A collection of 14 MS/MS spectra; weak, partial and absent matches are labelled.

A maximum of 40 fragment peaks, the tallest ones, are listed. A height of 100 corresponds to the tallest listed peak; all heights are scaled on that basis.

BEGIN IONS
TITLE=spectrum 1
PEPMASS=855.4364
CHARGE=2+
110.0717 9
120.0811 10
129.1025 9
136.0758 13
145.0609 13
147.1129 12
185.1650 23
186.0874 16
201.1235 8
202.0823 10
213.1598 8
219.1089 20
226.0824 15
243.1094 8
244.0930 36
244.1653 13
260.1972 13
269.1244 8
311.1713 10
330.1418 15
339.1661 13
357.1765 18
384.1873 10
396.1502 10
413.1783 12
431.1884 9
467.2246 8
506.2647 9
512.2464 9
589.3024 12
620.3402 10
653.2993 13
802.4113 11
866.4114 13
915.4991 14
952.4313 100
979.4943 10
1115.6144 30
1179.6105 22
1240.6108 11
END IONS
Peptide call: SGGQTVSLLNVM(ox)MDLK isolated at M+1
P(correct): 95%
Mods: oxidation on M12
Elemental formula: C71H125N19O25S2
Intensity explained: 40%
Assigned peaks: 1115.6144 -> y10-CH4SO, 1179.6105 -> y10, 330.1418 -> b4, 915.4991 -> y8-CH4SO, 260.1972 -> y2, 145.0609 -> b2, 866.4114 -> y7, 653.2993 -> y5, 413.1783 -> b5-H2O, 589.3024 -> y5-CH4SO, 147.1129 -> y1, 802.4113 -> y15-H2O++, 979.4943 -> y8, 202.0823 -> b3, 506.2647 -> y4, 512.2464 -> b6-H2O, 431.1884 -> b5, 129.1025 -> y1-H2O, 243.1094 -> GGQ internal

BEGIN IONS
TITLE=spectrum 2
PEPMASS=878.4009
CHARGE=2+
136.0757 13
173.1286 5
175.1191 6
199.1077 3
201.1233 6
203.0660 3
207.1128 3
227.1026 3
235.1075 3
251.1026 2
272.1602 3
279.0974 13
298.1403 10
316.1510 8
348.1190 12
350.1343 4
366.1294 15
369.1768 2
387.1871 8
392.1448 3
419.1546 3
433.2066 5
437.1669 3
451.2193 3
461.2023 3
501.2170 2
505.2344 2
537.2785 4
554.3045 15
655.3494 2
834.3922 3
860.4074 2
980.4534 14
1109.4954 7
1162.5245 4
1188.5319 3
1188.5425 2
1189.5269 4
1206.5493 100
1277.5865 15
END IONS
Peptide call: YDSLAPEGD(-h2o)GNTPGPQR
P(correct): 85%
Alternative assignments: something else [15%]
Mods: dehydration on D9
Elemental formula: C74H110N22O28
Intensity explained: 86%
Assigned peaks: 1206.5493 -> y12, 1277.5865 -> y13, 366.1294 -> b3, 554.3045 -> y5, 980.4534 -> y10, 136.0757 -> imm. Y, 279.0974 -> b2, 348.1190 -> b3-H2O, 298.1403 -> APE internal, 387.1871 -> DSLA internal, 316.1510 -> DSL internal, 1109.4954 -> y11, 175.1191 -> y1, 201.1233 -> SL internal, 173.1286 -> SL-CO internal, 1189.5269 -> y12-NH3, 537.2785 -> y5-NH3, 461.2023 -> b4-H2O, 227.1026 -> PE internal, 199.1077 -> TP internal, 272.1602 -> SLA internal, 203.0660 -> DS internal, 655.3494 -> y6, 251.1026 -> a2, 1188.5425 -> y12-H2O

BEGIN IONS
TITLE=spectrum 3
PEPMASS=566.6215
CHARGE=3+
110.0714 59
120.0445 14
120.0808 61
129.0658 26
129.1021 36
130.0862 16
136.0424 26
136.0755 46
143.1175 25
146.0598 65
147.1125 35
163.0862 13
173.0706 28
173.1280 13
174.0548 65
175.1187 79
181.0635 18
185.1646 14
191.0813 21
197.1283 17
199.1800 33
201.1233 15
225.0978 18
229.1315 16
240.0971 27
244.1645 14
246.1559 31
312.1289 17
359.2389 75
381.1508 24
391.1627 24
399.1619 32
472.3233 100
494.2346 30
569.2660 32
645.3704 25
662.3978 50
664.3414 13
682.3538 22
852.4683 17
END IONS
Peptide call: KNLQMLEDEGYVTR isolated at M+2
P(correct): 45%
Alternative assignments: TDEAPKMNFTFGIPK isolated at M+2 [15%]; something else [40%]
Another sequence also explains some of the peaks.
Assigned peaks for the leading candidate: 175.1187 -> y1, 136.0755 -> imm. Y

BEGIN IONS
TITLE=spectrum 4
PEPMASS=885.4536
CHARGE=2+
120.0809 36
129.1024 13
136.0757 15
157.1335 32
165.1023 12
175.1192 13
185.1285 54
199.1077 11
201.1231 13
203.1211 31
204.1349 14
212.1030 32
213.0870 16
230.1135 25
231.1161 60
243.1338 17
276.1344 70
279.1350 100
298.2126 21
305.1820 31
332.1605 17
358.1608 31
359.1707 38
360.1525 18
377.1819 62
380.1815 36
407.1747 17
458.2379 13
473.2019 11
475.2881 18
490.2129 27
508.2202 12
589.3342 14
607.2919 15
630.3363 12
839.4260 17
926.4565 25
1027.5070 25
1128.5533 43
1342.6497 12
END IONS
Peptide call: ALIEDVTTSSYNGLTGK isolated at M+1
P(correct): 99%
Mods: none
Elemental formula: C76H125N19O29
Intensity explained: 34%
Assigned peaks: 185.1285 -> b2, 1128.5533 -> y11, 157.1335 -> a2, 305.1820 -> y3, 358.1608 -> IED internal, 926.4565 -> y9, 1027.5070 -> y10, 298.2126 -> b3, 475.2881 -> y5, 839.4260 -> y8, 136.0757 -> imm. Y, 204.1349 -> y2, 589.3342 -> y6, 129.1024 -> y1-H2O, 1342.6497 -> y13

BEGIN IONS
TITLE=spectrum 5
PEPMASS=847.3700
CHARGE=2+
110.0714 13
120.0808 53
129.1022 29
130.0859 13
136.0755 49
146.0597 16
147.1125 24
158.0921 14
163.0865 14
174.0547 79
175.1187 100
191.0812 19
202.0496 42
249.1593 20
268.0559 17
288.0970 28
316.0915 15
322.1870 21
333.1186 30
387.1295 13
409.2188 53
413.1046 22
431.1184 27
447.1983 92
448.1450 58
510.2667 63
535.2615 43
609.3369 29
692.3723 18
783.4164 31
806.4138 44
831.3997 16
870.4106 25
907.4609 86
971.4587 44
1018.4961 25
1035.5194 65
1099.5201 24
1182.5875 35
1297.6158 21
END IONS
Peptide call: W(diox)NDFQTNM(ox)VTSFR
P(correct): 90%
Mods: dioxidation on W1 and oxidation on M8
Elemental formula: C73H104N20O25S
Intensity explained: 59%
Assigned peaks: 175.1187 -> y1, 907.4609 -> y8-CH4SO, 1035.5194 -> y9-CH4SO, 510.2667 -> y4, 448.1450 -> b3, 409.2188 -> y3, 120.0808 -> imm. F, 806.4138 -> y7-CH4SO, 971.4587 -> y8, 1182.5875 -> y10-CH4SO, 333.1186 -> b2, 609.3369 -> y5, 431.1184 -> b3-NH3, 870.4106 -> y7, 1099.5201 -> y9, 1297.6158 -> y11-CH4SO, 322.1870 -> y2, 191.0812 -> a1, 692.3723 -> y6-CH4SO, 316.0915 -> b2-NH3, 158.0921 -> y1-NH3

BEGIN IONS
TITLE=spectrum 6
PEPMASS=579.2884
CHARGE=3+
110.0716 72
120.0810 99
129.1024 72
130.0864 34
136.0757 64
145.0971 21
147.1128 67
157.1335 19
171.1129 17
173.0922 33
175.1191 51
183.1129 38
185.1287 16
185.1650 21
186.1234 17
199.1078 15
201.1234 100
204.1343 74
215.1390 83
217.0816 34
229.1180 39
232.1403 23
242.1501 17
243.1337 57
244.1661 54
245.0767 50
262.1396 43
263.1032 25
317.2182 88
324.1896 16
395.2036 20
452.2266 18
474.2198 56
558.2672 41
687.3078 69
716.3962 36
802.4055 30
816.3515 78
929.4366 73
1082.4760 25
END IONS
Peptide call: LEALQVHN(deam)GDALPDDK
P(correct): 70%
Alternative assignments: something else [30%]
Assigned peaks: 215.1390 -> a2, 129.1024 -> y1-H2O, 110.0716 -> imm. H, 147.1128 -> y1, 243.1337 -> b2, 474.2198 -> y4, 262.1396 -> y2, 130.0864 -> y1-NH3, 1082.4760 -> y10

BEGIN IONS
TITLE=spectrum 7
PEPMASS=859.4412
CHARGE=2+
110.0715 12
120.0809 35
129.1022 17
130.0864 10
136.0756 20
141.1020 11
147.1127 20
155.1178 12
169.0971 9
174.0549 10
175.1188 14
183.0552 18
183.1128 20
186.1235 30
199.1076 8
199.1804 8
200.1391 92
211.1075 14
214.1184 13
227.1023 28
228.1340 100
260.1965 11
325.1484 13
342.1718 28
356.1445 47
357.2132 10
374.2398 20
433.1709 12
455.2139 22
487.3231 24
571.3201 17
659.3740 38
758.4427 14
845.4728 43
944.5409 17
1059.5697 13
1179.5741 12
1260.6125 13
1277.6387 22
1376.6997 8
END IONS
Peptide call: NLNVW(diox)DVSVGDLNLK
P(correct): 90%
Mods: dioxidation on W5
Elemental formula: C75H120N20O26
Intensity explained: 63%
Assigned peaks: 228.1340 -> b2, 200.1391 -> a2, 845.4728 -> y8, 659.3740 -> y6, 186.1235 -> NV-CO internal, 487.3231 -> y4, 1277.6387 -> y11, 374.2398 -> y3, 147.1127 -> y1, 129.1022 -> y1-H2O, 944.5409 -> y9, 211.1075 -> b2-NH3, 758.4427 -> y7, 1059.5697 -> y10, 214.1184 -> NV internal, 1260.6125 -> y11-NH3, 325.1484 -> b3-NH3, 433.1709 -> VW(diox)D internal, 260.1965 -> y2, 130.0864 -> y1-NH3, 357.2132 -> y3-NH3, 1376.6997 -> y12

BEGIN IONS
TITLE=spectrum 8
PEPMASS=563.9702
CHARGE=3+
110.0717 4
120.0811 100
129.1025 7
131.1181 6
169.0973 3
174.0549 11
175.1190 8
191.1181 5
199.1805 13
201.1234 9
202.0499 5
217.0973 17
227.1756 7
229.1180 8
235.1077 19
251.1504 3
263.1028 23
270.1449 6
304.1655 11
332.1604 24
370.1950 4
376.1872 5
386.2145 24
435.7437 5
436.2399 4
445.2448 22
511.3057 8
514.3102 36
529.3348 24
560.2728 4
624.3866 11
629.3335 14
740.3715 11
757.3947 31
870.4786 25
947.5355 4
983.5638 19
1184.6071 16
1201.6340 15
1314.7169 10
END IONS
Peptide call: FDLLW(diox)LIQDKPNR
P(correct): 90%
Mods: dioxidation on W5
Elemental formula: C78H120N20O22
Intensity explained: 80%
Assigned peaks: 120.0811 -> imm. F, 514.3102 -> y4, 757.3947 -> y6, 870.4786 -> y7, 386.2145 -> y3, 332.1604 -> LW(diox) internal, 263.1028 -> b2, 445.2448 -> LLW(diox) internal, 983.5638 -> y8, 235.1077 -> a2, 1184.6071 -> y9-NH3, 1201.6340 -> y9, 629.3335 -> y5, 199.1805 -> LL-CO internal, 304.1655 -> LW(diox)-CO internal, 740.3715 -> y6-NH3, 1314.7169 -> y10, 201.1234 -> DL-CO internal, 229.1180 -> DL internal, 175.1190 -> y1, 227.1756 -> LL internal, 376.1872 -> b3, 435.7437 -> y7++, 560.2728 -> DLLW(diox) internal, 370.1950 -> y6-H2O++

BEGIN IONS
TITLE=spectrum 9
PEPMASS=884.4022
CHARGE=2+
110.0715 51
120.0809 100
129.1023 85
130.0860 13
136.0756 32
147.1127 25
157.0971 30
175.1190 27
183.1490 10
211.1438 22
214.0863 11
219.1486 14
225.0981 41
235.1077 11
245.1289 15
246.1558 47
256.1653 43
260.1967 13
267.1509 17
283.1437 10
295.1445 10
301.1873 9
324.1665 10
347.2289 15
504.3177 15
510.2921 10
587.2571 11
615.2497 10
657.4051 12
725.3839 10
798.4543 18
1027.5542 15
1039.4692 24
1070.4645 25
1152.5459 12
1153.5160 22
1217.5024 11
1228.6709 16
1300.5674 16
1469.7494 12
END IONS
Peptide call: GVVFFM(ox)DDDNTYSLK isolated at M+1
P(correct): 98%
Mods: oxidation on M6
Elemental formula: C79H115N17O27S
Intensity explained: 50%
Assigned peaks: 120.0809 -> imm. F, 129.1023 -> a2, 256.1653 -> b3, 136.0756 -> imm. Y, 157.0971 -> b2, 147.1127 -> y1, 1070.4645 -> y9, 267.1509 -> FF-CO internal, 1300.5674 -> y11-CH4SO, 347.2289 -> y3, 130.0860 -> y1-NH3, 260.1967 -> y2, 1217.5024 -> y10, 295.1445 -> FF internal, 510.2921 -> y4, 725.3839 -> y6

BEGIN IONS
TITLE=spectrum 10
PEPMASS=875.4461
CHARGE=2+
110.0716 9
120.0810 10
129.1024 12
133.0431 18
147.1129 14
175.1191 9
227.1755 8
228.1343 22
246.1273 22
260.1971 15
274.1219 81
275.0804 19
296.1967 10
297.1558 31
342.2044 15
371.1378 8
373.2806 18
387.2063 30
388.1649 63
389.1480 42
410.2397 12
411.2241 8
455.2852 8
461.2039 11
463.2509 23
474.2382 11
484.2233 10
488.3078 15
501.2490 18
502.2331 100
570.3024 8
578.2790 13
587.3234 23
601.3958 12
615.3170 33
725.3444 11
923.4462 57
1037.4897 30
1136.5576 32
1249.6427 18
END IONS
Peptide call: INC(cam)LIVNPTFDSQTK
P(correct): 99%
Mods: carbamidomethylation on C3
Elemental formula: C76H124N20O25S
Intensity explained: 44%
Peptide ends: one end was not made by the enzyme
Assigned peaks: 388.1649 -> b3, 923.4462 -> y8, 1136.5576 -> y10, 387.2063 -> C(cam)LI internal, 1037.4897 -> y9, 463.2509 -> y4, 228.1343 -> b2, 133.0431 -> imm. C(cam), 501.2490 -> b4, 1249.6427 -> y11, 147.1129 -> y1, 578.2790 -> y5, 129.1024 -> y1-H2O, 461.2039 -> PTFD internal, 725.3444 -> y6, 484.2233 -> b4-NH3, 120.0810 -> imm. F, 371.1378 -> b3-NH3

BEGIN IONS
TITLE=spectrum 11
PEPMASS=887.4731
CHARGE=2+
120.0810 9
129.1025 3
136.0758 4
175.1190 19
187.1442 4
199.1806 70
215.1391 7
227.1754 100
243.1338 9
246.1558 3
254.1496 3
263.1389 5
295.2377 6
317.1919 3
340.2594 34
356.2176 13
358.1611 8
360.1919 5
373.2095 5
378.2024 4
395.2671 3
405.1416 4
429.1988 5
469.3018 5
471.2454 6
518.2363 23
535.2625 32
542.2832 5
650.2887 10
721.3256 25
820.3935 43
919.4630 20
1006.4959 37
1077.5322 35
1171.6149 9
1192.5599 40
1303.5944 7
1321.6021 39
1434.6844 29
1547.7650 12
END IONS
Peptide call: LIILEDASVVADW(diox)AAR
P(correct): 90%
Mods: dioxidation on W13
Elemental formula: C79H128N20O26
Intensity explained: 91%
Assigned peaks: 227.1754 -> b2, 199.1806 -> a2, 820.3935 -> y7, 1192.5599 -> y11, 1321.6021 -> y12, 1006.4959 -> y9, 1077.5322 -> y10, 340.2594 -> b3, 535.2625 -> y4, 1434.6844 -> y13, 721.3256 -> y6, 518.2363 -> y4-NH3, 919.4630 -> y8, 175.1190 -> y1, 356.2176 -> ILE internal, 1547.7650 -> y14, 650.2887 -> y5, 243.1338 -> LE internal, 358.1611 -> LED internal, 215.1391 -> LE-CO internal, 1303.5944 -> y12-H2O, 471.2454 -> ILED internal, 469.3018 -> IILE internal, 429.1988 -> LEDA internal, 405.1416 -> ADW(diox) internal, 317.1919 -> y3, 246.1558 -> y2

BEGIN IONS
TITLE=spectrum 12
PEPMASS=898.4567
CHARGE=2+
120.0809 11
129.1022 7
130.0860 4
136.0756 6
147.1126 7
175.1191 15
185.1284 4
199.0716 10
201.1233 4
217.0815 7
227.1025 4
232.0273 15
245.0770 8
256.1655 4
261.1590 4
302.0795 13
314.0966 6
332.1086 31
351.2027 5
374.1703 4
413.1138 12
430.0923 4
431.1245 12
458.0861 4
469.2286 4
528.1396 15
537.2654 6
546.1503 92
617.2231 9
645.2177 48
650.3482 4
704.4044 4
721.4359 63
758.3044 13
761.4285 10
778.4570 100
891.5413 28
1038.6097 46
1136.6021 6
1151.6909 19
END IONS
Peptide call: C(pyrocam)ASEDVIFIGPPPAAIR
P(correct): 70%
Alternative assignments: something else [30%]
Assigned peaks: 778.4570 -> y8, 546.1503 -> b5, 721.4359 -> y7, 645.2177 -> b6, 1038.6097 -> y10, 332.1086 -> SED internal, 891.5413 -> y9, 1151.6909 -> y11, 175.1191 -> y1, 528.1396 -> b5-H2O, 758.3044 -> b7, 302.0795 -> b3, 431.1245 -> b4, 413.1138 -> b4-H2O, 120.0809 -> imm. F, 199.0716 -> SE-H2O internal, 761.4285 -> y8-NH3, 617.2231 -> a6, 245.0770 -> ED internal, 217.0815 -> SE internal, 314.0966 -> SED-H2O internal, 704.4044 -> y7-NH3, 261.1590 -> IF internal, 256.1655 -> AAI internal, 185.1284 -> AI internal

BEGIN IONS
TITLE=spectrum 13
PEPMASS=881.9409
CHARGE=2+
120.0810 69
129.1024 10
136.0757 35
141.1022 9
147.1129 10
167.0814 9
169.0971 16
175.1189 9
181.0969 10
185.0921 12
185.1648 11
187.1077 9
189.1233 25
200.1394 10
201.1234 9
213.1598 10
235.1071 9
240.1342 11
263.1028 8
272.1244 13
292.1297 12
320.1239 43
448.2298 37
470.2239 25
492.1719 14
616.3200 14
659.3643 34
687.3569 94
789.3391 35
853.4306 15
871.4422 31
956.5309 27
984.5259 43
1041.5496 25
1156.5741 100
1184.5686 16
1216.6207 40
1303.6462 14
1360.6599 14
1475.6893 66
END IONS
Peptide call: YQRPAAPSLGDFGDVLG
P(correct): 99%
Mods: none
Elemental formula: C79H119N21O25
Intensity explained: 84%
Peptide ends: one end was not made by the enzyme
Assigned peaks: 1156.5741 -> b11, 687.3569 -> b6, 120.0810 -> imm. F, 1475.6893 -> b14, 984.5259 -> b9, 320.1239 -> GDF internal, 448.2298 -> b3, 136.0757 -> imm. Y, 659.3643 -> a6, 871.4422 -> b8, 956.5309 -> a9, 470.2239 -> PSLGD internal, 1041.5496 -> b10, 189.1233 -> y2, 169.0971 -> PA internal, 853.4306 -> b8-H2O, 1360.6599 -> b13, 1303.6462 -> b12, 616.3200 -> b5, 272.1244 -> GDV internal, 185.0921 -> PS internal, 292.1297 -> b2, 240.1342 -> PAA internal, 185.1648 -> VL-CO internal, 213.1598 -> VL internal, 167.0814 -> PS-H2O internal, 201.1234 -> SL internal, 235.1071 -> DF-CO internal, 141.1022 -> PA-CO internal, 263.1028 -> DF internal

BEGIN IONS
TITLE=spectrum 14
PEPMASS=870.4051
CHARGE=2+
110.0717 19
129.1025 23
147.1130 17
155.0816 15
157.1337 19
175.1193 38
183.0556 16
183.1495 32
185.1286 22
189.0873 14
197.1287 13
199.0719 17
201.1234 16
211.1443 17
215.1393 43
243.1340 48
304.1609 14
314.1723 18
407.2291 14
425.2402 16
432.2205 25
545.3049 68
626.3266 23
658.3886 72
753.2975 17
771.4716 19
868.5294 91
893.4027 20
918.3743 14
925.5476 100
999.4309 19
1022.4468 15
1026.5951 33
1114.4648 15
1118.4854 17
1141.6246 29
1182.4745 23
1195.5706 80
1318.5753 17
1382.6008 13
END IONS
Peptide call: ELLSLC(cam)EAEDNM(ox)LGK isolated at M+2
P(correct): 85%
Alternative assignments: something else [15%]
Mods: carbamidomethylation on C6 and oxidation on M12
Elemental formula: C71H120N18O28S2
Intensity explained: 21%
Assigned peaks: 243.1340 -> b2, 215.1393 -> a2, 129.1025 -> y1-H2O, 1182.4745 -> y10, 893.4027 -> y8, 147.1130 -> y1, 1118.4854 -> y10-CH4SO, 425.2402 -> b4-H2O, 1022.4468 -> y9, 1382.6008 -> y12

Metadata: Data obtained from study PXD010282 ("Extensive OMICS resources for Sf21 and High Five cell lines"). The study covers Spodoptera frugiperda and Trichoplusia ni. The enzyme used for digestion was trypsin. The peak lists were processed by MaxQuant, which moves fragments of known charge to their 1+ m/z.